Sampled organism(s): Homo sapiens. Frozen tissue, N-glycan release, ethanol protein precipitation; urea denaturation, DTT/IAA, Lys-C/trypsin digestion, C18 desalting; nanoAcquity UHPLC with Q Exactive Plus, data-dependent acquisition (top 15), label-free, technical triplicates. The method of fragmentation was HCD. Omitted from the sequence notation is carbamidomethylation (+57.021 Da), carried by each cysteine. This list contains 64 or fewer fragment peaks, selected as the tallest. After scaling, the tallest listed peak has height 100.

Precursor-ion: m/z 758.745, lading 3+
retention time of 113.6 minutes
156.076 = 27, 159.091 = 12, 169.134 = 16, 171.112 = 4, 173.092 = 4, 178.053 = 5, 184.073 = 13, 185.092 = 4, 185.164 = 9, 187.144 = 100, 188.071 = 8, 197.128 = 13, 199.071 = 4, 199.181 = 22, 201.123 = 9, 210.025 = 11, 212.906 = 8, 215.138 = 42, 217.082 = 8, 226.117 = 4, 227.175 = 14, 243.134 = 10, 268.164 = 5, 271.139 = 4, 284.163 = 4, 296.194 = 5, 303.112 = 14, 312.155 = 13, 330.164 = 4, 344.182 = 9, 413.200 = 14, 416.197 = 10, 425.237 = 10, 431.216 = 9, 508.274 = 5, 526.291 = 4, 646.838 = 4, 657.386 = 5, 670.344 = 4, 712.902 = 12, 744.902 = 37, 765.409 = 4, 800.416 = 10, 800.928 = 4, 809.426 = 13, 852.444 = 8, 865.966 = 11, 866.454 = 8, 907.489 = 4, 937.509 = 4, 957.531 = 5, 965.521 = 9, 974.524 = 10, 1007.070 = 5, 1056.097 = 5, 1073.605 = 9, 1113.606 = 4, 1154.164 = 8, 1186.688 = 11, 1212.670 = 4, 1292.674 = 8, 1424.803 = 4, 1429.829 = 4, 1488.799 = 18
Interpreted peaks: 156.076 (y1 +H), 303.112 (y2 +M[+15.9949]), 416.197 (y3 +I), 765.409 (y6 +HLV), 852.444 (y7 +S), 965.521 (y8 +I), 1292.674 (y11 +AQQ), 646.838 (y11²⁺), 1488.799 (y13 +PV), 744.902 (y13²⁺), 809.426 (y14²⁺ +E), 865.966 (y15²⁺ +L), 215.138 (b2 +TI), 344.182 (b3 +E), 431.216 (b4 +S), 657.386 (b6 +IL), 1424.803 (y13-CH4SO), 712.902 (y13-CH4SO²⁺), 800.416 (y14-H2O²⁺), 197.128 (b2-H2O), 413.200 (b4-H2O), 526.291 (b5-H2O), 187.144 (a2), 171.112 (int. VA), 199.071 (int. ES-H2O), 199.181 (int. IL-CO), 201.123 (int. SI), 217.082 (int. ES), 227.175 (int. IL), 243.134 (int. IE), 268.164 (int. PVA), 312.155 (int. IES-H2O), 330.164 (int. IES)
First choice: TIESILEPVAQQISHLVIM[+15.9949]H, secure, 99%
Modifications: oxidation on M19 | Theoretical neutral mass: 2273.2090 Da | Backbone bonds with an ion: 13 of 19 | From protein: Vinculin (VCL, P18206)